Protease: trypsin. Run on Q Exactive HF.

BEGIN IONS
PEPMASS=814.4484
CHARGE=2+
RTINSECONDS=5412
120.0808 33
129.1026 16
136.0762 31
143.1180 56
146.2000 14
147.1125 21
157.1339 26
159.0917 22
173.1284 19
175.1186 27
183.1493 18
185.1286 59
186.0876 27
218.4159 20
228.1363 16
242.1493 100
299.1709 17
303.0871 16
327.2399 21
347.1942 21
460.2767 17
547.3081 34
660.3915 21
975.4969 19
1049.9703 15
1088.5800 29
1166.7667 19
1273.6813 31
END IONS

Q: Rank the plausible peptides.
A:
- LAGIGQLEDAISLAEK: 99%

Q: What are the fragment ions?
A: 147.11 [y1] | 347.19 [y3] | 460.28 [y4] | 547.31 [y5] | 660.39 [y6] | 975.50 [y9] | 1088.58 [y10] | 185.13 [b2] | 242.15 [b3] | 129.10 [y1-H2O] | 157.13 [a2] | 186.09 [internal-GQ] | 228.14 [internal-GIG] | 299.17 [internal-IGQ]

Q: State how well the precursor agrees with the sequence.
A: The mass error is -0.4 ppm, as the calculated m/z is 814.4487.

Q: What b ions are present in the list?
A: b2 and b3.